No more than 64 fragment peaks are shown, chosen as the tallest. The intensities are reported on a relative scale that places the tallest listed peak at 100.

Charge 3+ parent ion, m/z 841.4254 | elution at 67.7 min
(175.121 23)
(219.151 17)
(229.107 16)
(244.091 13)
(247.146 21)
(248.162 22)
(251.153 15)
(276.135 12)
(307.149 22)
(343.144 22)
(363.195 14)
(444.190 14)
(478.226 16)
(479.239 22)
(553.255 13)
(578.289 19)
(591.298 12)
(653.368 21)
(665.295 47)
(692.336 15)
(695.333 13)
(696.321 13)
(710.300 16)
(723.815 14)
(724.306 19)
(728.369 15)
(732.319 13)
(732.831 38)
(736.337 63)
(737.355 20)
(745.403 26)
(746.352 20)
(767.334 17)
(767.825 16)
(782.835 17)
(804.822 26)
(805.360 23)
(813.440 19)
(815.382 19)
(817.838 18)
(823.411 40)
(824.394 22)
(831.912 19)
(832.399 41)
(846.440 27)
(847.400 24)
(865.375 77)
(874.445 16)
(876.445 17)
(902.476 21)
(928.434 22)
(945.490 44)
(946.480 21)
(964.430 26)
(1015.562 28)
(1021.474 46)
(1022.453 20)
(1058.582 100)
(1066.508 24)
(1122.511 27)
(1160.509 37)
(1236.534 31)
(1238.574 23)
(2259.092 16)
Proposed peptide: LFNYHK(carb)VLPMNTGVEAGETAC(cam)K
Assignment confidence: 85%
PTMs: carbamylation on K6 and carbamidomethylation on C21; Error: +17.8 ppm; Bond coverage: 11 of 21; Source protein: Ornithine aminotransferase, mitochondrial (OAT, P04181); Protein positions: 130-151; Protein's organism: Homo sapiens; Precursor neutral mass: 2521.254 Da; Order taken from the database: L1-K6, P9-M10, G17-A20, C21-K22
Peak labels:
307.149 y2+
665.295 y6+
736.337 y7+
865.375 y8+
964.430 y9+
1021.474 y10+
1122.511 y11+
1236.534 y12+
732.831 y14++
846.440 b6+
945.490 b7+
1058.582 b8+
553.255 y11-NH3++
723.815 y14-H2O++
724.306 y14-NH3++
692.336 b11-NH3++
343.144 int PMN
444.190 int PMNT

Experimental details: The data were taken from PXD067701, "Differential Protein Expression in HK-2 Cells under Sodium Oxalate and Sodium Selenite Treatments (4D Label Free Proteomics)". Material from Homo sapiens was analysed. Sample conditions: strain: HK-2; material: cells; treatment: sodium oxalate. Cleaved with trypsin. Fragmentation: HCD; instrument: Q Exactive.